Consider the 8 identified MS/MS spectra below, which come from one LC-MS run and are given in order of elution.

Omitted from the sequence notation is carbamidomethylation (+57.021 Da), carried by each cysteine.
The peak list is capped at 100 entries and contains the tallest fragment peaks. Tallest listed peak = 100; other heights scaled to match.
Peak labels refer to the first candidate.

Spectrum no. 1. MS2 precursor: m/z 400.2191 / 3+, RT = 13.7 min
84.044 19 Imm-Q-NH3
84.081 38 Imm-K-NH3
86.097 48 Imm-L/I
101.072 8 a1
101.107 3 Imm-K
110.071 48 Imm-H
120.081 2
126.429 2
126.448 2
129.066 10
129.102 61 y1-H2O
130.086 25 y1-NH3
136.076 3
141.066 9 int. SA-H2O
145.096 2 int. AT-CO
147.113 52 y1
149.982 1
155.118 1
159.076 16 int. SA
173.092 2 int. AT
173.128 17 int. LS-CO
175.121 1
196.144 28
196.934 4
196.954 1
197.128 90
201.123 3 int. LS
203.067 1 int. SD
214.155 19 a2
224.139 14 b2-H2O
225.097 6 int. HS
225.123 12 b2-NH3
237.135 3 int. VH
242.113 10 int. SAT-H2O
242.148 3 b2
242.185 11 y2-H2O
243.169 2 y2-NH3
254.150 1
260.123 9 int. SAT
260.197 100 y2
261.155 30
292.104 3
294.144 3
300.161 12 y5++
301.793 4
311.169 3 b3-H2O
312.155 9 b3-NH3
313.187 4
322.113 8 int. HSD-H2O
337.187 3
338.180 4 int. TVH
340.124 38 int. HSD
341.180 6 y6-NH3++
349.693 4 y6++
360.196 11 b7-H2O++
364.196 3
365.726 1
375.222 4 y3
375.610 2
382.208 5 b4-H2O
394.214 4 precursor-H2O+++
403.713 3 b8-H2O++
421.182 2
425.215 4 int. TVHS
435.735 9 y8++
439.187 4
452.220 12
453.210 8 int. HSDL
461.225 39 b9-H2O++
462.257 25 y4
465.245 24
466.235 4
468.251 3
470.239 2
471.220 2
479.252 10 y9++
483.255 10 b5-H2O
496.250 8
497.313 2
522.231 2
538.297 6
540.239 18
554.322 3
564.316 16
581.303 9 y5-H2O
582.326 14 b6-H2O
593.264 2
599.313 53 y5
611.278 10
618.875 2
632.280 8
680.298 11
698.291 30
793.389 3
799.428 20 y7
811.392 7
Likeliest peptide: QLSATVHSDLK, 99%
Elemental formula: C51H87N15O18
Taxon: Sordaria macrospora
Residues the ladder does not order: Q1-L2

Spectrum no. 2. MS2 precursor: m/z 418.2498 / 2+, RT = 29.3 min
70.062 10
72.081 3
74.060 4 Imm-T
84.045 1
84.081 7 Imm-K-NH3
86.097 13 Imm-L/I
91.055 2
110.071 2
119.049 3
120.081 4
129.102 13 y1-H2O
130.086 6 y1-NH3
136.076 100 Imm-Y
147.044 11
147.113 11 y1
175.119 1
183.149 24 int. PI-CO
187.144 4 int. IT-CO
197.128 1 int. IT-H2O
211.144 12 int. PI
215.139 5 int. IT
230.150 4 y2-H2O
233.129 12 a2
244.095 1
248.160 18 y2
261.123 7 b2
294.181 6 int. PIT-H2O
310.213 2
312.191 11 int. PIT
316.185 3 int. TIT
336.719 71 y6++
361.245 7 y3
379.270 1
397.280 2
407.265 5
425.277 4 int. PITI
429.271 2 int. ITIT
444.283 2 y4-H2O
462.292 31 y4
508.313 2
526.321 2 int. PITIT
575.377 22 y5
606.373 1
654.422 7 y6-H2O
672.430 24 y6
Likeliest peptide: YPITITK, 99%
Elemental formula: C40H66N8O11
Taxon: Sordaria macrospora
Residues the ladder does not order: none

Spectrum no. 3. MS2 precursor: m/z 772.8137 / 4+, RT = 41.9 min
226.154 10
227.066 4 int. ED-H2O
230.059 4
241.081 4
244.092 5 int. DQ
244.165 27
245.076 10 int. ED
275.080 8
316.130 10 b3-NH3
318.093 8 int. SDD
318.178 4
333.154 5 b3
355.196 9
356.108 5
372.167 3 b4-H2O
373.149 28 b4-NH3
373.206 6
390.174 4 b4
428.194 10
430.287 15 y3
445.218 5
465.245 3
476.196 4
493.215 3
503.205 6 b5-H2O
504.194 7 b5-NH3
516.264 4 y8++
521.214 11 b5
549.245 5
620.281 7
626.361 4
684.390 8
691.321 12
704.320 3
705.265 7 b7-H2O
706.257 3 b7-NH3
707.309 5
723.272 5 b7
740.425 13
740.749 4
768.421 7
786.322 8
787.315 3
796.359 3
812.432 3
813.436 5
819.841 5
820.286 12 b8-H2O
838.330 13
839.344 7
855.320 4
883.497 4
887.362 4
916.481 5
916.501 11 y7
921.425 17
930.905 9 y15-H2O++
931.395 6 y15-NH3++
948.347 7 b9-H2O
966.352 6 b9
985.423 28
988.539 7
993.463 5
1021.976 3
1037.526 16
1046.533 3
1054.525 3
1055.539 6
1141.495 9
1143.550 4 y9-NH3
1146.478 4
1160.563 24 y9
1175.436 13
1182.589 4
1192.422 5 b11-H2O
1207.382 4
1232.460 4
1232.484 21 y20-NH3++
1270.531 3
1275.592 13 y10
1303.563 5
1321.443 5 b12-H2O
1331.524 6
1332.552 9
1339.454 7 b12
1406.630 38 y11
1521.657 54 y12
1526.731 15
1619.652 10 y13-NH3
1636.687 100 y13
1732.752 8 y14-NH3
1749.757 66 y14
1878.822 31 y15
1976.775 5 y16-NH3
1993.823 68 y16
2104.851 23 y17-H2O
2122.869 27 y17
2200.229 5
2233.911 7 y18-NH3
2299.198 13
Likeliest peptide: QGFGMSDDQEDELDDMDEDENKDVRR, 99%
Elemental formula: C121H186N36O55S2
Taxon: Sordaria macrospora
Residues the ladder does not order: Q1-F3, S6-D7, D8-Q9, E20-D23, V24-R26
Probably mixed in: RECPNETCGAGVFM(ox)AAMQDR (3+), giving 549.245 = y4, 620.281 = y5, 691.321 = y6, 786.322 = b6, 887.362 = b7, 985.423 = y8

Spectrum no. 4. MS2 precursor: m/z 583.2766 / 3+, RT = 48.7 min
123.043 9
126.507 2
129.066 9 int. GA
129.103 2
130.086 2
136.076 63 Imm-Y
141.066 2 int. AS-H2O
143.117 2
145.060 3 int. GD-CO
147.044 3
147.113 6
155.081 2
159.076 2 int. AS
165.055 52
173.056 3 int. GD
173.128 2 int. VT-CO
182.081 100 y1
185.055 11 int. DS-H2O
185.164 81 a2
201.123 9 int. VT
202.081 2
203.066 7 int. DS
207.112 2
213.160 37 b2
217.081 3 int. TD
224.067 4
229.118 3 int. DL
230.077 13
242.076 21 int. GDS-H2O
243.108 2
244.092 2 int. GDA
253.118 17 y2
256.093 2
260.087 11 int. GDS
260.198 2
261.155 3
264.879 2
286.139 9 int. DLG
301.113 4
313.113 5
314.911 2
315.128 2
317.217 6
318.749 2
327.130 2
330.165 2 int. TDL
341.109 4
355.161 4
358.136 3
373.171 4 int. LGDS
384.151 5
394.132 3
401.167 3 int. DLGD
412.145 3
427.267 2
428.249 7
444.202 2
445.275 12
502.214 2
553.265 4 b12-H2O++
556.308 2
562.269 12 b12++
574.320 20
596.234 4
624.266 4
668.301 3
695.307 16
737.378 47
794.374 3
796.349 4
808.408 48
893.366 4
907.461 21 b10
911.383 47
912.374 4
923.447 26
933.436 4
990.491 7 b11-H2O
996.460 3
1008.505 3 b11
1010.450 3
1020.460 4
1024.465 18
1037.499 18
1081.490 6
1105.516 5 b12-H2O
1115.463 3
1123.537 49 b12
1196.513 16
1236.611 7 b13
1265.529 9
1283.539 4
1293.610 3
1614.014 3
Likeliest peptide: LVGDASHGAVTDLGDSAY, 90%
Elemental formula: C74H114N20O29
Taxon: Sordaria macrospora
Residues the ladder does not order: L1-V2, G3-V10, G14-S16

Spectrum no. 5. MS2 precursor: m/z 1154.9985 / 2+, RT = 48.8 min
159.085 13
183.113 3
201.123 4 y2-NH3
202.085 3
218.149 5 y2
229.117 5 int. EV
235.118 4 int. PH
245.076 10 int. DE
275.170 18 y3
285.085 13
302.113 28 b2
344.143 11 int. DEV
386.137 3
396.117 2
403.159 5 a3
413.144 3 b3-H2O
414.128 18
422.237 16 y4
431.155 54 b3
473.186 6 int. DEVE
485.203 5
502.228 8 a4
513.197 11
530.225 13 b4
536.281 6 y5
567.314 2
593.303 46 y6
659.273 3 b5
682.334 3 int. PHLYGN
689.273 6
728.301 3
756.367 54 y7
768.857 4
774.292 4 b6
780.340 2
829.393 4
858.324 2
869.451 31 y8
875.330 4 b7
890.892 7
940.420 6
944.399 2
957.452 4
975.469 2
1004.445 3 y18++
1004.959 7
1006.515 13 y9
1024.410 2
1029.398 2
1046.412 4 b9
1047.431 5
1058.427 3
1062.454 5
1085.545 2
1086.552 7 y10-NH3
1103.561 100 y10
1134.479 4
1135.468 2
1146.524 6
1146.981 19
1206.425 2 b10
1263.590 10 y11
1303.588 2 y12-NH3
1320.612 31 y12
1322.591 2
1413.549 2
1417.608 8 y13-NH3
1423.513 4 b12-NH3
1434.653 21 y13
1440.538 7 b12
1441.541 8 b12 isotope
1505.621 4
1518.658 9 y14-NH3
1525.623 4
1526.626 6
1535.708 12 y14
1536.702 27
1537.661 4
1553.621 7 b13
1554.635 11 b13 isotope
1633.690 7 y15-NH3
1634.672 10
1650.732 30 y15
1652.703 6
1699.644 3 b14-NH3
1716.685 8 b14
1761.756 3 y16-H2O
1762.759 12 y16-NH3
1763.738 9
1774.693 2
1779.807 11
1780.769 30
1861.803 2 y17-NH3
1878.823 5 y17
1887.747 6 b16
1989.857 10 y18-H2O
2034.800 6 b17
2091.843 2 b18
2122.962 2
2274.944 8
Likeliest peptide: WDEVEDTNGCPHLYGNFGAK, 99%
Elemental formula: C101H141N27O34S
Taxon: Sordaria macrospora
Residues the ladder does not order: W1-D2, A19-K20

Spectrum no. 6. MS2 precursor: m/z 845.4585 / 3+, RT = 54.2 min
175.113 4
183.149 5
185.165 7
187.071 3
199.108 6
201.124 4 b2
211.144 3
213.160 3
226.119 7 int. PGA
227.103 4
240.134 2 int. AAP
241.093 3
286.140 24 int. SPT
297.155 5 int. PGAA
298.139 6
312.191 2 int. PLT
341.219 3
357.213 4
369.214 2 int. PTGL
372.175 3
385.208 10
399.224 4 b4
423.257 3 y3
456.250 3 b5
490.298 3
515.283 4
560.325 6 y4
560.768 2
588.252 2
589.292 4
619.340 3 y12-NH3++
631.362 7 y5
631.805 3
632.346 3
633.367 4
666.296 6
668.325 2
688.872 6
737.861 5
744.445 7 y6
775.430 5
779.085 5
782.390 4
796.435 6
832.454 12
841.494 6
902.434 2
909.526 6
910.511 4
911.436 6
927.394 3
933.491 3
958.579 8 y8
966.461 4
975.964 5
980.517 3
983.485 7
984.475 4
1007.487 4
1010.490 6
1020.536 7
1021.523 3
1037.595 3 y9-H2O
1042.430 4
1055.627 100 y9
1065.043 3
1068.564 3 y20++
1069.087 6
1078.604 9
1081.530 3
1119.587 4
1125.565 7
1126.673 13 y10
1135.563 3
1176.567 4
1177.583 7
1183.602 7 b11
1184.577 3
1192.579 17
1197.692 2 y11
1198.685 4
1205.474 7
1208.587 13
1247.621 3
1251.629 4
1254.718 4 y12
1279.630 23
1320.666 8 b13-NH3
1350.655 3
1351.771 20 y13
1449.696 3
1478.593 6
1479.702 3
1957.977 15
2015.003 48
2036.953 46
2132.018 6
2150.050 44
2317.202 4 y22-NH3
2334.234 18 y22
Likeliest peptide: ISPTGLENKENPGAAPLTIAHYIK, 99%
Elemental formula: C114H184N30O35
Taxon: Sordaria macrospora
Residues the ladder does not order: I1-S2, P3-T4, L6-N11, L17-T18, Y22-K24

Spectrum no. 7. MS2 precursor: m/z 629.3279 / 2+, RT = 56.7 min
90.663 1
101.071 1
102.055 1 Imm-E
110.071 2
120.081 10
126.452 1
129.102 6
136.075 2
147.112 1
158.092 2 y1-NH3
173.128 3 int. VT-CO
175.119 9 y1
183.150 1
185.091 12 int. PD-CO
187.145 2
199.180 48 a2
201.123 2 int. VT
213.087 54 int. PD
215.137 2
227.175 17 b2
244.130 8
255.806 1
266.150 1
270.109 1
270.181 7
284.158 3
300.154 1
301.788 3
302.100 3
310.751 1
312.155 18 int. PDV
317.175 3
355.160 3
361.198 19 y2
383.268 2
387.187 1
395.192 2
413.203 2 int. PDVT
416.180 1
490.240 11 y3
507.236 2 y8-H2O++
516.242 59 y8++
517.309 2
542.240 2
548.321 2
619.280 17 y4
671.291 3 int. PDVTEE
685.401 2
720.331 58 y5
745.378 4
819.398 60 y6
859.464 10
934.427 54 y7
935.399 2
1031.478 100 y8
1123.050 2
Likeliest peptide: ILPDVTEEWR, 99%
Elemental formula: C57H88N14O18
Taxon: Sordaria macrospora
Residues the ladder does not order: none

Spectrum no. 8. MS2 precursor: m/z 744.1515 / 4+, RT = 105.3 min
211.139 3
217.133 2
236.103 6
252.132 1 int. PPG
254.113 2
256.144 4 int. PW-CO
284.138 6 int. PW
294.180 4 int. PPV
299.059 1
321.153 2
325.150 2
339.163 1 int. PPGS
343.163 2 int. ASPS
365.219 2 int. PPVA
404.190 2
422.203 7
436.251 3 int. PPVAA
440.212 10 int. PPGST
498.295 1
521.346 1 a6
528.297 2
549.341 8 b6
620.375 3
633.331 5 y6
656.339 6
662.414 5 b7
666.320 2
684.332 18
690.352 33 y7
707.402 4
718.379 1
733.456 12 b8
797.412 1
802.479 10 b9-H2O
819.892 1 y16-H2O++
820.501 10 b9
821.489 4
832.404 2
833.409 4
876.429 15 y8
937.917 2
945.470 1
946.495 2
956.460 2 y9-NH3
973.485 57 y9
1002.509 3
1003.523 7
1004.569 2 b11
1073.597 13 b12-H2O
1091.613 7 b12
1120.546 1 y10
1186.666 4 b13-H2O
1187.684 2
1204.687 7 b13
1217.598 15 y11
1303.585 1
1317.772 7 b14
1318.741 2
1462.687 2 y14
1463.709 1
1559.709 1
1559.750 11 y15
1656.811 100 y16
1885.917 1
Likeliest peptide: LPPVAALASPSSILPPGSTPFPWGGSNSLR, 99%
Elemental formula: C137H213N35O39
Taxon: Sordaria macrospora
Residues the ladder does not order: L1-A6, P10-S11, G17-T19, G25-R30

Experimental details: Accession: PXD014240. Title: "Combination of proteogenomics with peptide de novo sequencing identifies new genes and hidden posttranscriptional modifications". The sample analysed here came from Sordaria macrospora. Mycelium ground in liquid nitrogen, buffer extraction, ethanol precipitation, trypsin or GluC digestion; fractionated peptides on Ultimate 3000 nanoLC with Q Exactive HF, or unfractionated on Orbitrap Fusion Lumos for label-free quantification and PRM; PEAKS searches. Experimental condition: strain: R19027 (wild type); genotype: wild type; genome: PRJNA391581; material: mycelium; time: 7 days; medium: BMM liquid medium; method: trypsin digestion, pH 8. Enzyme: trypsin.